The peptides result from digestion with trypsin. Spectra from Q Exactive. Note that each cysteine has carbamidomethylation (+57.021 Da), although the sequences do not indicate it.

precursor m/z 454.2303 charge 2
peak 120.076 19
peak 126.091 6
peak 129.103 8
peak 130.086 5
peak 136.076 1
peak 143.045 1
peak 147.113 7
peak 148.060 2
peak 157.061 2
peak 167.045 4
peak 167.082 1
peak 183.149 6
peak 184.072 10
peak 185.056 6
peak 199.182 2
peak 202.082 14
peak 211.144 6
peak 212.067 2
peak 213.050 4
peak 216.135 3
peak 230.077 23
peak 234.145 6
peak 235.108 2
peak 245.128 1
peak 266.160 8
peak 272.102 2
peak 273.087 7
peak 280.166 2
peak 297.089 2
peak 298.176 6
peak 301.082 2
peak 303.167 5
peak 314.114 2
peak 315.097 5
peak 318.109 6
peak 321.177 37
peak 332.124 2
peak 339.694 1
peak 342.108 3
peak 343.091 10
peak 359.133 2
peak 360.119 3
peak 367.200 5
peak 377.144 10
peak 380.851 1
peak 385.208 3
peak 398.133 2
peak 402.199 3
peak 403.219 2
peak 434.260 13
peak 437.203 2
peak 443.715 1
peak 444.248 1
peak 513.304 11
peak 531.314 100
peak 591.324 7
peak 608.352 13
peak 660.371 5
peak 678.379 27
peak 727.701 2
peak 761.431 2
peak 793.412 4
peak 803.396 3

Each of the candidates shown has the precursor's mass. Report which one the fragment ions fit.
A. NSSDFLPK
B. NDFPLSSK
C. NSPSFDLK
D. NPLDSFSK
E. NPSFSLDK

Choose B, NDFPLSSK. b and y ions matched: 3 for A, 11 for B, 3 for C, 3 for D and 2 for E.

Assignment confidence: very strong
Peak labels:
147.113 → y1
234.145 → y2
321.177 → y3
434.260 → y4
531.314 → y5
266.160 → y5 2+
678.379 → y6
339.694 → y6 2+
793.412 → y7
230.077 → b2
377.144 → b3
129.103 → y1-H2O
130.086 → y1-NH3
216.135 → y2-H2O
303.167 → y3-H2O
513.304 → y5-H2O
660.371 → y6-H2O
212.067 → b2-H2O
213.050 → b2-NH3
359.133 → b3-H2O
360.119 → b3-NH3
202.082 → a2
183.149 → int(PL-CO)
211.144 → int(PL)
245.128 → int(FP)
280.166 → int(PLS-H2O)
298.176 → int(PLS)
385.208 → int(PLSS)